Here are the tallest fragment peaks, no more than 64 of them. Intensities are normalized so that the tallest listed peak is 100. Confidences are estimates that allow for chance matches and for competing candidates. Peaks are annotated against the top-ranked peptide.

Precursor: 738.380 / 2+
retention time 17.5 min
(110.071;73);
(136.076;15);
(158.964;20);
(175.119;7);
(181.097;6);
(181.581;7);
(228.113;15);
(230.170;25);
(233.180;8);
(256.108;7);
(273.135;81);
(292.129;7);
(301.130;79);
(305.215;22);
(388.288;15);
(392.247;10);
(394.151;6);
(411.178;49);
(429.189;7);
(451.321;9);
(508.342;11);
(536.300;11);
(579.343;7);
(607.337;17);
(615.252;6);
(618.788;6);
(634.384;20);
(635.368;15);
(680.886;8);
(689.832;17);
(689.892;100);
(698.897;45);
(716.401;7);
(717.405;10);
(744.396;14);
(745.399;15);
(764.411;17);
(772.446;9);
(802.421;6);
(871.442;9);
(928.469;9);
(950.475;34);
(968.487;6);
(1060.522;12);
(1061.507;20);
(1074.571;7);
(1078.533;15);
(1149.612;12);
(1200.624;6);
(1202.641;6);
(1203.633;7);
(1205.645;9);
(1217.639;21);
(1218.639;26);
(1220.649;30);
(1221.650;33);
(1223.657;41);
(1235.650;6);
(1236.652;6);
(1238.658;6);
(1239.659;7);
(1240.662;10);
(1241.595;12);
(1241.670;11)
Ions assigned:
451.321 → y1+
508.342 → y2+
392.247 → b1+
536.300 → b3+
607.337 → b4+
744.396 → b5+
634.384 → y4-H3PO4+
579.343 → a4+
716.401 → a5+
110.071 → Imm-H
305.215 → cleaved tag
Candidate: (tmtpro)-SGSAHGS(ph)GK(tmtpro) (confidence 0.90)
Mods: a TMTpro tag on the N-terminus, phosphorylation on S7 and a TMTpro tag on K9 | Monoisotopic mass: 1474.7427 Da | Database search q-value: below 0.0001 | Source protein: Transformer-2 protein homolog beta (TRA2B, P62995) | Stretches of unproven order: G2-S3, G6-S7

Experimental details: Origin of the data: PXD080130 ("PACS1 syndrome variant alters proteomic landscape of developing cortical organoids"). The specimen is from Homo sapiens. Conditions of this sample: material: cortical organoids. The enzyme used for digestion was trypsin. The instrument was Orbitrap Fusion Lumos, and the fragmentation method was HCD.